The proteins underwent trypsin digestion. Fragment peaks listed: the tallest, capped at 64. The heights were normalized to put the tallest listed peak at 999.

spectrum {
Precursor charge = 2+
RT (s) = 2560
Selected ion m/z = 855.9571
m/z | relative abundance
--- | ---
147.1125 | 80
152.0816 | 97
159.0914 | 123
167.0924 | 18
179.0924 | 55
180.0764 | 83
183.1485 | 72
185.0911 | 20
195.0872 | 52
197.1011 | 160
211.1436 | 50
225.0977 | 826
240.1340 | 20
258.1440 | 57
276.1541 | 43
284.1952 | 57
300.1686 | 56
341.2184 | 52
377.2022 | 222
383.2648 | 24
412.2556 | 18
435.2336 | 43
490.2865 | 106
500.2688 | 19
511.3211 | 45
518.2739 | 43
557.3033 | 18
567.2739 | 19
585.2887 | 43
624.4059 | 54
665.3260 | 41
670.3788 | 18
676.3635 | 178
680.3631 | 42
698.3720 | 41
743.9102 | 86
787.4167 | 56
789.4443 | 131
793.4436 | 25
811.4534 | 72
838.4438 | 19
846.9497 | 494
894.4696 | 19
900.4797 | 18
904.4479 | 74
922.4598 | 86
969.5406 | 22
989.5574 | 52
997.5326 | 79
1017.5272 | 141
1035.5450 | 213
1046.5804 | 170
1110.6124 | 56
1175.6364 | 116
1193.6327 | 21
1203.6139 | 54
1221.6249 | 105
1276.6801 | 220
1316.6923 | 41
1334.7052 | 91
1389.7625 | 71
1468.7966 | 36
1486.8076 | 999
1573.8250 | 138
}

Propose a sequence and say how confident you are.
HSPLTEGSILWITEK (prob. 0.99)

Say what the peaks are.
m/z 1486.8076: y13
m/z 225.0977: b2
m/z 846.9497: precursor-H2O(2+)
m/z 377.2022: y3
m/z 1276.6801: y11
m/z 1035.5450: b10
m/z 676.3635: y5
m/z 1046.5804: y9
m/z 197.1011: a2
m/z 1017.5272: b10-H2O
m/z 1573.8250: y14
m/z 789.4443: y6
m/z 159.0914: Imm-W
m/z 1175.6364: y10
m/z 490.2865: y4
m/z 1221.6249: b11
m/z 1334.7052: b12
m/z 922.4598: b9
m/z 743.9102: y13(2+)
m/z 147.1125: y1
m/z 904.4479: b9-H2O
m/z 183.1485: int. PL-CO
m/z 1389.7625: y12
m/z 258.1440: y2-H2O
m/z 300.1686: int. LW
m/z 787.4167: y14(2+)
m/z 1203.6139: b11-H2O
m/z 989.5574: y8
m/z 211.1436: int. PL
m/z 276.1541: y2
m/z 435.2336: b4
m/z 518.2739: b10(2+)
m/z 585.2887: int. PLTEGS
m/z 1316.6923: b12-H2O
m/z 665.3260: b6
m/z 1468.7966: y13-H2O
m/z 1193.6327: a11
m/z 185.0911: int. SP
m/z 894.4696: a9

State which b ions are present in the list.
b2, b4, b6, b9, b10, b11 and b12.

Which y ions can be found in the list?
y1, y2, y3, y4, y5, y6, y8, y9, y10, y11, y12, y13 and y14.

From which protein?
H/ACA ribonucleoprotein complex non-core subunit NAF1 (AT9943_LOCUS229, A0A7G2DTZ7), residues 387 to 401 (not unique: other genes encoding it, 3).

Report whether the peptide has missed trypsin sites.
None.